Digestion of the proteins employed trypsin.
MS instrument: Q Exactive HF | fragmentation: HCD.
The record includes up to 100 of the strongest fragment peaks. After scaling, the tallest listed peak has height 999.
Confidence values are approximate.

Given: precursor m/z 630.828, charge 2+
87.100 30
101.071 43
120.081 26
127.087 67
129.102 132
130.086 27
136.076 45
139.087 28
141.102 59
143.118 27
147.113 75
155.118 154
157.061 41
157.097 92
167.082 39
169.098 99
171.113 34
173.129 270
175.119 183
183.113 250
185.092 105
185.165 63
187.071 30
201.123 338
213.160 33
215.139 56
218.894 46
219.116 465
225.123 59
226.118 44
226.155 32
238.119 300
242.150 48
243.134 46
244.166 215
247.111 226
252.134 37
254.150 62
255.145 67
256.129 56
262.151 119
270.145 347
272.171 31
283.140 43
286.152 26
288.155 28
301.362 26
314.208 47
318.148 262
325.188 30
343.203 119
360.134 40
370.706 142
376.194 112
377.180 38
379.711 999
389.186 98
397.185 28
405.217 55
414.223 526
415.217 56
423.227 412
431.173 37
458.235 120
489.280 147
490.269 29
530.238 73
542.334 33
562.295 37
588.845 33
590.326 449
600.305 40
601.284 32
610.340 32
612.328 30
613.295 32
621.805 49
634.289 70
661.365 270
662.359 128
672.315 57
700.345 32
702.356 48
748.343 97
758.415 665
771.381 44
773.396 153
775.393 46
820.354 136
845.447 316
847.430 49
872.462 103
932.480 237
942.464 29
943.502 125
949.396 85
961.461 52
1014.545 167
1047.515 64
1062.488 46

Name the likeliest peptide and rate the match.
M[Oxidation]VAAVAC[Carbamidomethyl]AQVPK, 99%

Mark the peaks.
101.071 [immonium Q], 129.102 [y1-H2O], 130.086 [y1-NH3], 147.113 [y1], 183.113 [b2-CH4SO], 219.116 [a2], 226.155 [y2-H2O], 244.166 [y2], 247.111 [b2], 254.150 [b3-CH4SO], 318.148 [b3], 325.188 [b4-CH4SO], 389.186 [b4], 542.334 [y5], 702.356 [y6], 773.396 [y7], 872.462 [y8], 943.502 [y9], 1014.545 [y10]
Looks chimeric with: SLLEGEGSSGGGGR (2+, m/z 631.80): 175.119 [y1], 201.123 [b2], 314.208 [b3], 634.289 [y8], 820.354 [y10], 949.396 [y11], 1062.488 [y12]